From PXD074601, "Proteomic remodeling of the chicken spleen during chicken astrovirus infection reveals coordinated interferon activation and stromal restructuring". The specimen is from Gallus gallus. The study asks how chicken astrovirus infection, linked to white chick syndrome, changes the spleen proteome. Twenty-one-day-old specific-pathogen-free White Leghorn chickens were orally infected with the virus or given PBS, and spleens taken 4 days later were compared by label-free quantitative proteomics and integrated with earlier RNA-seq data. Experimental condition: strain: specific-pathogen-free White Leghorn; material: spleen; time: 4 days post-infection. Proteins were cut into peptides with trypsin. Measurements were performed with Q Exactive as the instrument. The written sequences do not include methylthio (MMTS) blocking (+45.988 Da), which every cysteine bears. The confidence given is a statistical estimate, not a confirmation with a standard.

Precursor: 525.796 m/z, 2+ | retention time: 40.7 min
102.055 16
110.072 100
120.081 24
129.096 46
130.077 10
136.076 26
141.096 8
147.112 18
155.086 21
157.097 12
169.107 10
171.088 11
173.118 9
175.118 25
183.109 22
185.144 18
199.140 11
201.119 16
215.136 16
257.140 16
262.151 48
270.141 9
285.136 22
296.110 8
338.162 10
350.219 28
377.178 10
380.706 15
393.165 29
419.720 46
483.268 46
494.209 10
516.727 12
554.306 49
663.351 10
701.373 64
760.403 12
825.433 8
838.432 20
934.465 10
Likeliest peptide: IVHFAPGPGR
Reliability: 99%
PTMs: none
Explained intensity: 49%
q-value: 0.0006
Protein match: Glucosamine-6-phosphate isomerase (GNPDA1, Q5ZLA0)
Protein positions: 24-33
Precursor neutral mass: 1049.577 Da
Identified fragments: H immonium (110.072); F immonium (120.081); y1 (175.118); internal HF-CO (257.140); internal HF (285.136); b3 (350.219); y8²⁺ (419.720); y5 (483.268); y6 (554.306); y7 (701.373); y8 (838.432)